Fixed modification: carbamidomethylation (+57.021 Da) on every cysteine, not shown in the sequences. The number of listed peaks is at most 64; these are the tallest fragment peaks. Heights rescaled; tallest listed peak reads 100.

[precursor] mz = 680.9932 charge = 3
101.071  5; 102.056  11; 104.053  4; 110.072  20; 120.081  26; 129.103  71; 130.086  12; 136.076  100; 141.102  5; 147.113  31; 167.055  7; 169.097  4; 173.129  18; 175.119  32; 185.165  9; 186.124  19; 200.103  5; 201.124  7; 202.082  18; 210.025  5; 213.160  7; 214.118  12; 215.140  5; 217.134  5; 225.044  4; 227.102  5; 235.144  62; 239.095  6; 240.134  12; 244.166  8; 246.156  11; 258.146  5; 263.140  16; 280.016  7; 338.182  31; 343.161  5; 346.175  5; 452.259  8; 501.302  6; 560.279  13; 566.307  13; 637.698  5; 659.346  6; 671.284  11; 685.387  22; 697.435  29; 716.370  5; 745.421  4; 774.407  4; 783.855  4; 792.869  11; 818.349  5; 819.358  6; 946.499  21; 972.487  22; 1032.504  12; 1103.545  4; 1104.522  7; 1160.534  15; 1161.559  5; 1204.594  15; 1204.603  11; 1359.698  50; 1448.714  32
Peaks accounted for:
175.119	y1 +R
1032.504	y8
1103.545	y9 +A
1204.594	y10 +T
1448.714	y12 +PF
263.140	b2 +YV
819.358	b7-H2O
235.144	a2
338.182	internal HTV
346.175	internal PFT
102.056	imm. E
110.072	imm. H
120.081	imm. F
136.076	imm. Y
Assignment: YVSNEPFTAEEHTVYVR (0.90)
Modifications: none
Chemical formula: C92H133N23O30
Calculated mass: 2039.9589 Da
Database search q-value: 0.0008
Measured neutral mass: 2039.958 Da
Residues the ladder does not order: Y1-V2, S3-E5, P6-F7, E10-V16

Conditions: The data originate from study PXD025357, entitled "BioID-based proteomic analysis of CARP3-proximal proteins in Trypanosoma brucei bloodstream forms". The sample was prepared from Trypanosoma brucei. The sample: material: cells; time: bloodstream form. Proteins were cut into peptides with trypsin. Measured on Q Exactive. The peak lists were processed by MaxQuant, which moves fragments of known charge to their 1+ m/z.